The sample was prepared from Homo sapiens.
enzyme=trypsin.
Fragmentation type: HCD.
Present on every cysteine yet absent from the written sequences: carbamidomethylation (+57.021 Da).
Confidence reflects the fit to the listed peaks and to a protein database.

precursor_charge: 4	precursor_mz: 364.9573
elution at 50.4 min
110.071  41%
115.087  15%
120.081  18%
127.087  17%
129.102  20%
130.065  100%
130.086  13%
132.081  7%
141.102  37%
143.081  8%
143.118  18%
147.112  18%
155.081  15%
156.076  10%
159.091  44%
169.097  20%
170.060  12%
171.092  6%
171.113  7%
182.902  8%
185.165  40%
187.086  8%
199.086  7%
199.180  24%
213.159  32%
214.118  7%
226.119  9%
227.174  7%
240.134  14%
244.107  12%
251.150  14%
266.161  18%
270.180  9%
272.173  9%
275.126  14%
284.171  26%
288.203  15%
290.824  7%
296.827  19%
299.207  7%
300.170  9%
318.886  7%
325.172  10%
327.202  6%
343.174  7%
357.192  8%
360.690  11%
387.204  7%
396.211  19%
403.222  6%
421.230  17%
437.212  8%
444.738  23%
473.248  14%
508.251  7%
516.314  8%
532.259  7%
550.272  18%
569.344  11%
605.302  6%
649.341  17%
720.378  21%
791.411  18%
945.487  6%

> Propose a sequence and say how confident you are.
#1 VLLWGPAAVEHHK: 99%

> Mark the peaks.
- imm H, 110.071
- int. AA-CO, 115.087
- int. GP-CO, 127.087
- y1-H2O, 129.102
- y1-NH3, 130.086
- int. PA-CO, 141.102
- int. AA, 143.081
- int. AV-CO, 143.118
- y1, 147.112
- int. GP, 155.081
- imm W, 159.091
- int. PA, 169.097
- int. AV, 171.113
- a2, 185.165
- int. LL-CO, 199.180
- b2, 213.159
- int. GPA, 226.119
- int. LL, 227.174
- int. PAA, 240.134
- int. WG, 244.107
- y2-H2O, 266.161
- int. LW-CO, 272.173
- int. HH, 275.126
- y2, 284.171
- y8+++, 296.827
- int. LW, 300.170
- y5++, 325.172
- int. LWG, 357.192
- y6++, 360.690
- y7-H2O++, 387.204
- y7++, 396.211
- y3-H2O, 403.222
- y3, 421.230
- int. AVEH, 437.212
- y8++, 444.738
- y9++, 473.248
- y4-H2O, 532.259
- y4, 550.272
- b5, 569.344
- int. PAAVEH, 605.302
- y5, 649.341
- y6, 720.378
- y7, 791.411
- y9, 945.487